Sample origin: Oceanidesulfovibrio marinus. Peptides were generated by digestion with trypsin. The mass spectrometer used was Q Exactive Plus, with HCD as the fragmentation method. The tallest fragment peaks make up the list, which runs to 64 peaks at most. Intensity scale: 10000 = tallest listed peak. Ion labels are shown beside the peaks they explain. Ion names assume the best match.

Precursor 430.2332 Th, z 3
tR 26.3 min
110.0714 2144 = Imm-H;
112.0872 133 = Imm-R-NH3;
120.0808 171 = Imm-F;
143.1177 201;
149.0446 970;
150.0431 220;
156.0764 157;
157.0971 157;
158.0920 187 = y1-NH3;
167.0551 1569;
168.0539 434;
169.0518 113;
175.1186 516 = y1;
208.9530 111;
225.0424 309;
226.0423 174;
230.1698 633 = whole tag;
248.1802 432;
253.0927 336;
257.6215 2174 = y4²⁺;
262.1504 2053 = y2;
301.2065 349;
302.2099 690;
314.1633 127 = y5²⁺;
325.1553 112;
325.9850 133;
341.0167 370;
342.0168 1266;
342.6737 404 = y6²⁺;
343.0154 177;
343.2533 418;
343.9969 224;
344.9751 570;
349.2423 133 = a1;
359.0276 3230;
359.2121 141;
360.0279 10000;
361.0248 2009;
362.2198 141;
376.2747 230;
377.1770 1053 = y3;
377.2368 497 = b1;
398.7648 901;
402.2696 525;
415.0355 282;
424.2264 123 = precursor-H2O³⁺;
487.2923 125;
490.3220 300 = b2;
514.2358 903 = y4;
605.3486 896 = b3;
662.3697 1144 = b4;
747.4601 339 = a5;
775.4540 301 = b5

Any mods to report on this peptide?
Yes. Modification entry: a TMT 6/10/11-plex tag on the N-terminus.

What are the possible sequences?
[+229.1629]-FIDGLHDSR, probability 99%

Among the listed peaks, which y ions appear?
y1, y2, y3, y4, y5 and y6.

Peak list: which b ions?
b1, b2, b3, b4 and b5.

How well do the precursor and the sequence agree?
Calc. m/z 430.2331, error +0.3 ppm.